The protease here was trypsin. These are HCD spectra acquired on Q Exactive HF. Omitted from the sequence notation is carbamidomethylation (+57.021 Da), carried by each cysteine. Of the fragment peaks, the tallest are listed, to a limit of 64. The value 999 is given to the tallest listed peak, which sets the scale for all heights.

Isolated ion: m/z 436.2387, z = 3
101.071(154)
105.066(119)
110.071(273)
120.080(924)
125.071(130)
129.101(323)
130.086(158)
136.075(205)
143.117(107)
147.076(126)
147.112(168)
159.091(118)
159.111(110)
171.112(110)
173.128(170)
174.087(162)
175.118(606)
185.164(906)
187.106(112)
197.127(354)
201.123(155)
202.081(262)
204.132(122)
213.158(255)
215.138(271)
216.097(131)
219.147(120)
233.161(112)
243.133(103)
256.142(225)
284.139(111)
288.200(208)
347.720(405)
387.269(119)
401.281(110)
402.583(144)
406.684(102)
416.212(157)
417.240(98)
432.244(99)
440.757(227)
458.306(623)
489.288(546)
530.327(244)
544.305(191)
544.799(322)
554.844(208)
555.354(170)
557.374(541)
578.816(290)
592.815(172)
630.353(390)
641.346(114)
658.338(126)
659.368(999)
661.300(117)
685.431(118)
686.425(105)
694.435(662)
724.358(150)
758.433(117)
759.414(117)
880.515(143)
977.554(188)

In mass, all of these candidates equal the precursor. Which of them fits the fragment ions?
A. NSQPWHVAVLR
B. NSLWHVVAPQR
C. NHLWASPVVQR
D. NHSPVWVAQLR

NSQPWHVAVLR, listed as A.

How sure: 99%
Fragment matches:
- 175.118: y1
- 288.200: y2
- 387.269: y3
- 458.306: y4
- 557.374: y5
- 694.435: y6
- 347.720: y6 2+
- 880.515: y7
- 440.757: y7 2+
- 977.554: y8
- 489.288: y8 2+
- 202.081: b2
- 432.244: y7-NH3 2+
- 544.799: y9-NH3 2+
- 174.087: a2
- 101.071: imm. Q
- 110.071: imm. H
- 159.091: imm. W